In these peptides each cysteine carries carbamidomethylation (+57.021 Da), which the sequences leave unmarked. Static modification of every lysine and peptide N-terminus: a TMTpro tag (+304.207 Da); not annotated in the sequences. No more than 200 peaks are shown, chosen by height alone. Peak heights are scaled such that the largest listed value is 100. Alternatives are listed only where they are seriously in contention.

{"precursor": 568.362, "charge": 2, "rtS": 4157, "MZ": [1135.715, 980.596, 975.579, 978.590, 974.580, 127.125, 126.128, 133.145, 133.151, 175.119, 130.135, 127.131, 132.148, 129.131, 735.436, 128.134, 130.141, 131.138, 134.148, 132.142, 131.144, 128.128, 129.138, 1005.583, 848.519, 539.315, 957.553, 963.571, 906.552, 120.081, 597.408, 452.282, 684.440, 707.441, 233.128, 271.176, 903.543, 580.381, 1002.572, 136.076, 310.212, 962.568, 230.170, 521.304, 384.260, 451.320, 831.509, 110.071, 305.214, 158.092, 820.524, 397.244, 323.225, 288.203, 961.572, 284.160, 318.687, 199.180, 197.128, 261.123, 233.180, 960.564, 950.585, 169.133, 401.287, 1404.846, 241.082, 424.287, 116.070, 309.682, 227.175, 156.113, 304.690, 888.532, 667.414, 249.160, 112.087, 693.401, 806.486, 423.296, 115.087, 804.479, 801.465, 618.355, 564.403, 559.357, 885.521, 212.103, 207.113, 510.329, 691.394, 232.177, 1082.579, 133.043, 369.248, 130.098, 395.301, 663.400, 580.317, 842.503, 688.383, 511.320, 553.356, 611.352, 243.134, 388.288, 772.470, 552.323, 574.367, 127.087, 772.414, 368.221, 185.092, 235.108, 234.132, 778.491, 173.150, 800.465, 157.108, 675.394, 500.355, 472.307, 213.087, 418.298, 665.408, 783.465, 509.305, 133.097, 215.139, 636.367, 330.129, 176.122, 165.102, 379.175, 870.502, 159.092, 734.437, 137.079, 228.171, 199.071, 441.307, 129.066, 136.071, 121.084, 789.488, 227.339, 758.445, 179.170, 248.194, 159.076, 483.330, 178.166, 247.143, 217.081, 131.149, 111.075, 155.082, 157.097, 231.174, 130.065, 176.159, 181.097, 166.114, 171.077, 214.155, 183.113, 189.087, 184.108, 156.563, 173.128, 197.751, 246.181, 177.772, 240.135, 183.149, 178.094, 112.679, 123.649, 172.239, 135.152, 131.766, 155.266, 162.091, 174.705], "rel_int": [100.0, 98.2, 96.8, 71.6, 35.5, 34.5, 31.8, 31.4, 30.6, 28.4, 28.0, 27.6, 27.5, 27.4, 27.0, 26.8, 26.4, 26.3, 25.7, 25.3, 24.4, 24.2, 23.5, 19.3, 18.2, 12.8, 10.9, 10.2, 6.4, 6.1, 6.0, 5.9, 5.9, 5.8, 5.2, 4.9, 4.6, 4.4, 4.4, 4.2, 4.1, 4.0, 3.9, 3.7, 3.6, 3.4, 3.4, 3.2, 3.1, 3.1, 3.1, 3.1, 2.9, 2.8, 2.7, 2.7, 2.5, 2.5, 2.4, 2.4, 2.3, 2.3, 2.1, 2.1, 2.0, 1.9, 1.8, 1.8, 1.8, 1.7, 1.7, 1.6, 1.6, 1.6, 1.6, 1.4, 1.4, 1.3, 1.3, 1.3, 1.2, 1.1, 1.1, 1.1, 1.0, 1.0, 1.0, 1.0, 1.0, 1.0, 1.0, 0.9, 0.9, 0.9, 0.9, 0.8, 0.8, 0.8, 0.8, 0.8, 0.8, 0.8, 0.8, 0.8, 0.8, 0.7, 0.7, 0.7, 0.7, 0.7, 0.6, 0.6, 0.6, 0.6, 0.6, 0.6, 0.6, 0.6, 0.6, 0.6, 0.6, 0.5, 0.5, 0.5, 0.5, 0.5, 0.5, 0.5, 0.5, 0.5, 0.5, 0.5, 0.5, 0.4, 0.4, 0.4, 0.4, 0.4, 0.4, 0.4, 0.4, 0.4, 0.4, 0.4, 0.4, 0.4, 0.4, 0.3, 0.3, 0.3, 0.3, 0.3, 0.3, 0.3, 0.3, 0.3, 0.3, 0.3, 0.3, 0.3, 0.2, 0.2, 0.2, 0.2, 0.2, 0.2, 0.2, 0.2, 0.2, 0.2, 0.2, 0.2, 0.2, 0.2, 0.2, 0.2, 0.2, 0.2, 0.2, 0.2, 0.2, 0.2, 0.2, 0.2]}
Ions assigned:
175.119  y1
288.203  y2
401.287  y3
500.355  y4
597.408  y5
684.440  y6
452.282  b1
539.315  b2
636.367  b3
735.436  b4
848.519  b5
157.108  y1-18
158.092  y1-17
271.176  y2-17
384.260  y3-17
483.330  y4-17
580.381  y5-17
667.414  y6-17
521.304  b2-18
618.355  b3-18
424.287  a1
511.320  a2
707.441  a4
820.524  a5
559.357  parent-18^2+
1135.715  parent
284.160  SPV internal
310.212  PVL internal
397.244  SPVL internal
423.296  PVLI internal
112.087  R-17 immonium
120.081  F immonium
305.214  tag ion
126.128  reporter ion
127.125  reporter ion
127.131  reporter ion
128.128  reporter ion
128.134  reporter ion
129.131  reporter ion
129.138  reporter ion
130.135  reporter ion
130.141  reporter ion
131.138  reporter ion
131.144  reporter ion
131.149  reporter ion
132.142  reporter ion
132.148  reporter ion
133.145  reporter ion
133.151  reporter ion
134.148  reporter ion
135.152  reporter ion
121.084  F immonium iso1
176.122  y1 iso1
Rank 1: FSPVLIR (confidence 0.99)
PTMs: only the fixed ones
Monoisotopic mass: 1134.7086 Da
Share of listed intensity explained: 60%
Cleavages seen: 6 of 6
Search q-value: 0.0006
Precursor neutral mass: 1134.709 Da
Order not fixed by the main ion series: none

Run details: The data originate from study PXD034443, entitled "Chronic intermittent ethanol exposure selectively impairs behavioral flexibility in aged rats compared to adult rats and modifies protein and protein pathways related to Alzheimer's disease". Taxon: Rattus norvegicus. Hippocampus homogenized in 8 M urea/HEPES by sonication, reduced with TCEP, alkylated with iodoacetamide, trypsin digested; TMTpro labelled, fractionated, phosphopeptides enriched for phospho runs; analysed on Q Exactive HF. Conditions of this sample: material: hippocampus; time: young adult (8 weeks old at start); tmt mix: ethanol gavage and water gavage rats; fraction: 18. The peptides result from digestion with trypsin. Acquisition was done on Q Exactive HF.